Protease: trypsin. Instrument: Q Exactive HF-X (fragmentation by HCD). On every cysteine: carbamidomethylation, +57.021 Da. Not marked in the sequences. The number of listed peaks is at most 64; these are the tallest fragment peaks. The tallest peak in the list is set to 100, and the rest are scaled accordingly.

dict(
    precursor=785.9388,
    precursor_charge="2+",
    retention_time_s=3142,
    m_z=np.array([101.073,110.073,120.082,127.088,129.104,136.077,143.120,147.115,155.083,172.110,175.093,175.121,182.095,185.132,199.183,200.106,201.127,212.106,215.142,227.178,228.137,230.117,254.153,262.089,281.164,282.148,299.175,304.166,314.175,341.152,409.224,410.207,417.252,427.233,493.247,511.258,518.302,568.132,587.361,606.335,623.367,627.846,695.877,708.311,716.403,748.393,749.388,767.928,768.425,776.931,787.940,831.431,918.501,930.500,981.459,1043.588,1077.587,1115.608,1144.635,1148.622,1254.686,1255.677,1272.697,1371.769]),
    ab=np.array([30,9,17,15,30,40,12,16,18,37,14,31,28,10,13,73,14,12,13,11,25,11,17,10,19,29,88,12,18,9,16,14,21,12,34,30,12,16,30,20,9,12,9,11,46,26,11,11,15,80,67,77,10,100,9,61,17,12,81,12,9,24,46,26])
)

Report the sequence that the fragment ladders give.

Since the precursor at m/z 785.9388 has charge 2+, its neutral mass is 1569.863 Da.

In the y series, reading runs from the C-terminus and begins at water plus a proton (19.018):
y1 175.121: +156.103 = R
y2 304.166: +129.045 = E
y3 417.252: +113.086 = L/I
y5 587.361: +170.109 = maybe A + V, or G + L/I; order not shown
y6 716.403: +129.042 = E
y7 831.431: +115.028 = D
y8 930.500: +99.069 = V
y9 1043.588: +113.088 = L/I
y10 1144.635: +101.047 = T
y11 1272.697: +128.062 = Q
y12 1371.769: +99.072 = V
Going from the last y ion to the whole peptide (MH+): 199.10 = maybe A + Q; order not shown

b ions read from the N-terminal end; the starting point is a proton (1.007):
b2 200.106: +199.099 = maybe A + Q; order not shown
b3 299.175: +99.069 = V
b4 427.233: +128.058 = Q

These singly charged ions give only part of the sequence: [199.099 Da]VQTLVDE[170.109 Da]LER. Read L as L or I.

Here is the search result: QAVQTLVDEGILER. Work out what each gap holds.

QA weighs 199.096, for the gap of 199.099.
GI weighs 170.106, for the gap of 170.109.
Peptide mass: 1569.836 Da (calculated).

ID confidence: very high
Marked peaks: y(1) 175.121, y(2) 304.166, y(3) 417.252, y(5) 587.361, y(6) 716.403, y(7) 831.431, y(8) 930.500, y(9) 1043.588, y(10) 1144.635, y(11) 1272.697, y(12) 1371.769, b(2) 200.106, b(3) 299.175, b(4) 427.233, y(11)-18 1254.686, y(11)-17 1255.677, y(11)-18(2+) 627.846, b(2)-18 182.095, b(3)-18 281.164, b(3)-17 282.148, b(4)-18 409.224, b(4)-17 410.207, b(5)-17 511.258, a(1) 101.073, a(2) 172.110, p-18(2+) 776.931, IL-28 internal 199.183, QT-18 internal 212.106, TL internal 215.142, IL internal 227.178, VQ internal 228.137, QT internal 230.117